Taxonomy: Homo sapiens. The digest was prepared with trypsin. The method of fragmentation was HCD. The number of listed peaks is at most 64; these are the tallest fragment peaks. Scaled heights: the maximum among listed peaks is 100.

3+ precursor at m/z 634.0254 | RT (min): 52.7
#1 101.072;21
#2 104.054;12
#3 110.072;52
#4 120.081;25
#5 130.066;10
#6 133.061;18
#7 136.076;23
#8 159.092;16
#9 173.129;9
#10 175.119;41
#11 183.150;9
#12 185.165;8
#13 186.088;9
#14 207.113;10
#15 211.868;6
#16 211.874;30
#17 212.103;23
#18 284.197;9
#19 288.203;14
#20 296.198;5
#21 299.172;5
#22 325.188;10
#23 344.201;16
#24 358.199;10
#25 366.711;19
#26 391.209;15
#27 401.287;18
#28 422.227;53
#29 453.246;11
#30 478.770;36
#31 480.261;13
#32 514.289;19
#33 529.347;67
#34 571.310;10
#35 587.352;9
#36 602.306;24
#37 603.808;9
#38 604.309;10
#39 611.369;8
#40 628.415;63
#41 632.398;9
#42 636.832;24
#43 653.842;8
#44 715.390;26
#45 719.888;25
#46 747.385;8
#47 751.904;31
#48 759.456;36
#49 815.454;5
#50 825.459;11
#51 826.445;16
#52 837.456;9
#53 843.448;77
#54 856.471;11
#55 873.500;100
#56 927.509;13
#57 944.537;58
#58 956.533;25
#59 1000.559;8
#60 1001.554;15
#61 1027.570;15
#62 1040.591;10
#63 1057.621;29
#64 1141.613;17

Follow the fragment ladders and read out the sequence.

Neutral precursor mass: 1899.054 Da, from m/z 634.0254 at charge 3+.

y series, read from the C-terminus, starting from water plus a proton (19.018):
y1 175.119: +156.101 = R
y2 288.203: +113.084 = L/I
y3 401.287: +113.084 = L/I
y4 529.347: +128.060 = Q
y5 628.415: +99.068 = V
y6 759.456: +131.041 = M
y7 873.500: +114.044 = N
y8 944.537: +71.037 = A
y9 1057.621: +113.084 = L/I
Spacing between the final y ion and MH+: 842.44 = an unresolved gap

The b ions, taken from the N-terminus, build up from a proton (1.007):
b(n) 391.209: +390.202 = an unresolved gap
b(n) 602.306: +211.097 = a gap consistent with N + P
b(n) 715.390: +113.084 = L/I
b(n) 843.448: +128.058 = Q
b(n) 956.533: +113.085 = L/I
b(n) 1027.570: +71.037 = A
b(n) 1141.613: +114.043 = N

What the steps support is <gap 390.202><gap 211.097>LQLANMVQLLR; they leave the rest open. L is written for L/I.

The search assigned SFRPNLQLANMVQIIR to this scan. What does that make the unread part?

- SFR: calculated 390.202, observed 390.202
- PN: calculated 211.096, observed 211.097
Whole peptide: calculated 1899.051 Da, measured 1899.054.

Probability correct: 0.99
Fragment annotation: [(101.072, "imm Q"), (104.054, "imm M"), (120.081, "imm F"), (175.119, "y(1)"), (186.088, "int(AN)"), (207.113, "a(2)"), (212.103, "int(PN)"), (288.203, "y(2)"), (299.172, "int(LAN)"), (325.188, "int(PNL)"), (358.199, "b(6)^2"), (391.209, "b(3)"), (401.287, "y(3)"), (422.227, "b(7)^2"), (453.246, "int(PNLQ)"), (478.770, "b(8)^2"), (514.289, "b(9)^2"), (529.347, "y(4)"), (571.310, "b(10)^2"), (602.306, "b(5)"), (628.415, "y(5)"), (636.832, "b(11)^2"), (715.390, "b(6)"), (759.456, "y(6)"), (815.454, "a(7)"), (843.448, "b(7)"), (856.471, "y(7)-NH3"), (873.500, "y(7)"), (927.509, "y(8)-NH3"), (944.537, "y(8)"), (956.533, "b(8)"), (1027.570, "b(9)"), (1040.591, "y(9)-NH3"), (1057.621, "y(9)"), (1141.613, "b(10)")]